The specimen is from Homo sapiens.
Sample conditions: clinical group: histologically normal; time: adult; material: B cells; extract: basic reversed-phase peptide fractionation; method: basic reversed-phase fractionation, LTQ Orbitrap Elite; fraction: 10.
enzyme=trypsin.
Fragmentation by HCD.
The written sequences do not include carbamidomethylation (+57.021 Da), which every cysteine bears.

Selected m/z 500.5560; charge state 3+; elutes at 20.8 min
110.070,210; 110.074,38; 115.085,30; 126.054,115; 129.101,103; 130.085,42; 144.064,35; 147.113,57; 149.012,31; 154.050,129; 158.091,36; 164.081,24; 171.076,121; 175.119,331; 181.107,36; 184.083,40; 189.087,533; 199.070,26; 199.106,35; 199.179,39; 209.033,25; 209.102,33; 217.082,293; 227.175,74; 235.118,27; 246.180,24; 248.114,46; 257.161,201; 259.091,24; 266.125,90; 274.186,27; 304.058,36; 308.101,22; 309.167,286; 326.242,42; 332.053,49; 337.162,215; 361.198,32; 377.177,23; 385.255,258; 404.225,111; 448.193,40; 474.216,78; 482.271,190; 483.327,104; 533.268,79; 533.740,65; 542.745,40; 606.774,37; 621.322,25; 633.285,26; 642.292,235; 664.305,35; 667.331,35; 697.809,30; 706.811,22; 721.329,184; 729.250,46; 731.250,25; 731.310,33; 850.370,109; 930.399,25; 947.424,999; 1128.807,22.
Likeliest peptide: SEAGAHPEGMEGATR (confident)
PTMs: none
Molecular formula: C59H94N20O24S
Calculated monoisotopic mass: 1498.6471 Da
Precursor error: -0.6 ppm
Explained intensity: 61%
Protein match: S-geranylgeranyl-glutathione receptor P2RY8 (P2RY8, Q86VZ1)
Neutral mass: 1498.646 Da
Order not fixed by the main ion series: G4-A5, G12-T14
What each peak is: 110.070 imm H, 158.091 y_1-NH3, 175.119 y_1, 181.107 internal AH-CO, 189.087 a_2, 199.070 b_2-H2O, 209.102 internal AH, 217.082 b_2, 235.118 internal HP, 266.125 internal GAH, 337.162 internal AGAH, 404.225 y_4, 474.216 y_9^2, 533.268 y_5, 533.740 y_10-H2O^2, 542.745 y_10^2, 606.774 y_12^2, 633.285 y_13-H2O^2, 642.292 y_13^2, 664.305 y_6, 697.809 y_14-H2O^2, 706.811 y_14^2, 721.329 y_7, 850.370 y_8, 930.399 y_9-NH3, 947.424 y_9